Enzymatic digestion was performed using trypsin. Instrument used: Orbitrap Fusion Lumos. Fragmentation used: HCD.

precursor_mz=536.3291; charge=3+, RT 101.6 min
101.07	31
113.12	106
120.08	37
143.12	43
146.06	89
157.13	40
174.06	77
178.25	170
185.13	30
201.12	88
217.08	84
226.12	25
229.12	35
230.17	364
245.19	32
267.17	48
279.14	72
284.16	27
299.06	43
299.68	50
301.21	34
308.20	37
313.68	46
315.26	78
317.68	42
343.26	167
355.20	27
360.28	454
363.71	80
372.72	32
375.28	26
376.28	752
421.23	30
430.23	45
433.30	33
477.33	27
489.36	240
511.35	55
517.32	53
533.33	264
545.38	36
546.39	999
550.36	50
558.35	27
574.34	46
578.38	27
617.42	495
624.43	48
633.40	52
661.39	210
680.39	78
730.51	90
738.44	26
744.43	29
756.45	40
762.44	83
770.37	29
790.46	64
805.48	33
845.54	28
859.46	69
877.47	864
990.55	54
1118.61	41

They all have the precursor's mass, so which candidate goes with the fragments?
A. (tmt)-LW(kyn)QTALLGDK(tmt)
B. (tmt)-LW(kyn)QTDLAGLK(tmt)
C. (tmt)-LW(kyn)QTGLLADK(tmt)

Answer: B

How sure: very likely
Matched peaks:
- Q immonium, 101.07
- internal LA-CO, 157.13
- internal LA, 185.13
- internal DL-CO, 201.12
- internal TD, 217.08
- internal DL, 229.12
- intact tag, 230.17
- y(2)^2+, 245.19
- a(1), 315.26
- b(1), 343.26
- y(1), 376.28
- y(2), 489.36
- b(2), 533.33
- y(3), 546.39
- y(4), 617.42
- a(3), 633.40
- b(3), 661.39
- y(5), 730.51
- b(4)-H2O, 744.43
- b(4), 762.44
- y(6), 845.54
- b(5)-H2O, 859.46
- b(5), 877.47
- b(6), 990.55
- b(8), 1118.61